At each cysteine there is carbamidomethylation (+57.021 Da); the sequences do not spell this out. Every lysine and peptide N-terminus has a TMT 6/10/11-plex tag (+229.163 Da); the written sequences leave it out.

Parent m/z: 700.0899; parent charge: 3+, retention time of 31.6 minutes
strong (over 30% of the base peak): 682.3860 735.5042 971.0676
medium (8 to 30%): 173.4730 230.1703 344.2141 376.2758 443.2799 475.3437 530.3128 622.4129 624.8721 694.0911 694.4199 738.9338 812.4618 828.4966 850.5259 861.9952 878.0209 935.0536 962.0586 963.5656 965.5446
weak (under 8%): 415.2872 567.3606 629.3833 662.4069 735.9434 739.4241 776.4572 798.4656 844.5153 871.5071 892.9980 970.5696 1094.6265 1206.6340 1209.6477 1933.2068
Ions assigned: y1 +K (376.28), y2 +V (475.34), y3 +F (622.41), y4 +L (735.50), y5 +D (850.53), y6 +D (965.54), y10(2+) (828.50), y11(2+) +V (878.02), b1 +N (344.21), b2 +V (443.28), b3 +S (530.31), b4 +V (629.38), b5 +F (776.46), b6(2+) +K (567.36), b7(2+) +D (624.87), b8(2+) +D (682.39), b9(2+) +L (738.93), b10(2+) +F (812.46), b11(2+) +V (862.00), a2 (415.29), p-18(3+) (694.09), p-17(3+) (694.42), tag ion (230.17)
Putative peptide: NVSVFKDDLFVK
Reliability: almost certain, 99%
Alternatives: -
PTMs: only the fixed ones | Chemical formula: C90[13C]12H163N18[15N]3O25 | Precursor error: +1.7 ppm | Bond coverage: 11 of 11 | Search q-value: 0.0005 | Protein match: Phosphoinositide phospholipase C (plc, I6PEB9) | Location: 374-385 | Taxon: Chlamydomonas reinhardtii | Neutral mass: 2097.248 Da | Stretches of unproven order: none

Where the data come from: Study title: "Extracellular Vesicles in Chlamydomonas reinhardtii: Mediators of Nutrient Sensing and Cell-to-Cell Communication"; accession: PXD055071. Sample organism: Chlamydomonas reinhardtii. Sample details: material: extracellular vesicles from culture medium. The sample was digested using trypsin. Instrument = Orbitrap Fusion; fragmentation = HCD.